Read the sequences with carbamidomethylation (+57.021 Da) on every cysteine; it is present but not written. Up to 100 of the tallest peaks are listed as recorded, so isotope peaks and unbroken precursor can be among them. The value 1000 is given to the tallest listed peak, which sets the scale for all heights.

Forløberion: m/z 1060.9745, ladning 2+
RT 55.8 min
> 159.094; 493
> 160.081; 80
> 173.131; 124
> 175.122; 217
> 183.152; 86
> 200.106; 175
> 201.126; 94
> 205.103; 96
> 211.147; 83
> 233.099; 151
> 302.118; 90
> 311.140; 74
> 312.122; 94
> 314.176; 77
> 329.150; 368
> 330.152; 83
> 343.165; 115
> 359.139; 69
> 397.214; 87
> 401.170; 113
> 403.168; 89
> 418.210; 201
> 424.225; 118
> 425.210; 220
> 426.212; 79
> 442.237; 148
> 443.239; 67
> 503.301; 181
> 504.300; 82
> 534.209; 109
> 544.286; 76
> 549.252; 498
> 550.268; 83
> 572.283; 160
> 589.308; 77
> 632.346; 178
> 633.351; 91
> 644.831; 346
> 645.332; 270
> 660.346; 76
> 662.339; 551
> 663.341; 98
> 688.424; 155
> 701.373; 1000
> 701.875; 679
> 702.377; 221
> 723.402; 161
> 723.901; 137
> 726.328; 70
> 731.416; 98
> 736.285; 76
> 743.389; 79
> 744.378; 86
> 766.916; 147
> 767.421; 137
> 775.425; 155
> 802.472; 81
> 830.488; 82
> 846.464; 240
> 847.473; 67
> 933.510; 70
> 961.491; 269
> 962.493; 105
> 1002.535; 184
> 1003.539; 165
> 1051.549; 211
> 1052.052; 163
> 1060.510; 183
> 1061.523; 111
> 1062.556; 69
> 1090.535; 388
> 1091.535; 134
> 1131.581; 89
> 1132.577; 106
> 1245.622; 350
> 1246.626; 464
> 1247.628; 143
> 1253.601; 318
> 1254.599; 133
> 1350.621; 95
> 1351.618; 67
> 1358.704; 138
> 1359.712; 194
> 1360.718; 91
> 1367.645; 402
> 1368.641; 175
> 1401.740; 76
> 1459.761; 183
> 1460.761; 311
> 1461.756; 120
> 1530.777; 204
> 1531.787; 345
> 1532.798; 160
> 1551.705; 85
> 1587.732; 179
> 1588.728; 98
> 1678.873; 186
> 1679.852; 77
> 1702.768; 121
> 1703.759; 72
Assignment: MTWDGYNYEDAIIMNER
Certainty: 0.99
Molecular formula: C92H133N23O31S2
Calculated mass: 2119.8979 Da
Precursor error: +17.2 ppm
Intensity explained: 33%
Backbone bonds with an ion: 13 of 16
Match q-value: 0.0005
Protein match: DNA-directed RNA polymerase subunit beta (rpoB, A0A1D2JV75)
Protein positions: 762-778
Protein's organism: Brochothrix thermosphacta
Neutral mass: 2119.934 Da
Termini: one end was not made by the enzyme
Residues whose order the peaks leave open: M1-T2, G5-Y6, N15-E16
Labelled peaks:
159.094 imm. W
175.122 y1
205.103 a2
233.099 b2
359.139 WDG internal
401.170 b3-H2O
403.168 TWD internal
418.210 y3
534.209 b4
549.252 y4
662.339 y5
663.341 y5 M+1
736.285 b6-H2O
775.425 y6
846.464 y7
847.473 y7 M+1
961.491 y8
962.493 y8 M+1
1090.535 y9
1091.535 y9 M+1
1253.601 y10
1254.599 y10 M+1
1350.621 y11-NH3
1351.618 y11-NH3 M+1
1367.645 y11
1368.641 y11 M+1
1587.732 y13
1588.728 y13 M+1
1702.768 y14
1703.759 y14 M+1

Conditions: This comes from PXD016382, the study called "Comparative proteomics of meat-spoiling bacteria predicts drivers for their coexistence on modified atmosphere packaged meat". Experimental condition: material: bacterial cells; medium: meat simulation medium; time: exponential growth phase. Proteins were digested with trypsin. Acquisition: HCD on Q Exactive HF-X.